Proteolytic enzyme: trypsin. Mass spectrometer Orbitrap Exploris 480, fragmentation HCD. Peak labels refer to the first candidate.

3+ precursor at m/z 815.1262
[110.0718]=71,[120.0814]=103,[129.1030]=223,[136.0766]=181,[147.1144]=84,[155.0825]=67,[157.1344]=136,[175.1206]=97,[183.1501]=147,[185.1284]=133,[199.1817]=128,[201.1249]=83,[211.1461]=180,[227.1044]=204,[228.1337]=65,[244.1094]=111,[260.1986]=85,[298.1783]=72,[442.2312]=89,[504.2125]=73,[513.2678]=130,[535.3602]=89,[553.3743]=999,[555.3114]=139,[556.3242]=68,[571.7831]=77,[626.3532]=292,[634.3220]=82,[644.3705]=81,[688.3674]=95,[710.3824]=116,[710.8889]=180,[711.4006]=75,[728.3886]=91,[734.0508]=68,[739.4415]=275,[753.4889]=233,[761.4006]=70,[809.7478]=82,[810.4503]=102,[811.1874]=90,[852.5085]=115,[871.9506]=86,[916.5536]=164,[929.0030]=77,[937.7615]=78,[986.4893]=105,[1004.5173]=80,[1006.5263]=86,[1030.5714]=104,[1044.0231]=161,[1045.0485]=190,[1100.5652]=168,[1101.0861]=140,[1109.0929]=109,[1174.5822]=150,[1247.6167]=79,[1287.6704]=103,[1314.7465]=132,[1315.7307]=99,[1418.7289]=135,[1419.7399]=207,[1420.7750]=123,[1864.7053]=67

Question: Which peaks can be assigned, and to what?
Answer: {"147.1144": "y1", "260.1986": "y2", "553.3743": "y5", "753.4889": "y7", "916.5536": "y8", "1419.7399": "y12", "710.3824": "y12^2+", "185.1284": "b2", "442.2312": "b5", "513.2678": "b6", "626.3532": "b7", "739.4415": "b8", "852.5085": "b9", "129.1030": "y1-H2O", "157.1344": "a2", "298.1783": "SIP internal", "504.2125": "PEYN internal", "136.0766": "immonium Y", "710.8889": "y12^2+ 13C"}

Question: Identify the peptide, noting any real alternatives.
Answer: IAAADALLIATPEYNYSIPPVLK
Conf.: very high

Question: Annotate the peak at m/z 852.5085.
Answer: It is b9 at m/z 852.5085: the first 9 residues (IAAADALLI), charge 1+.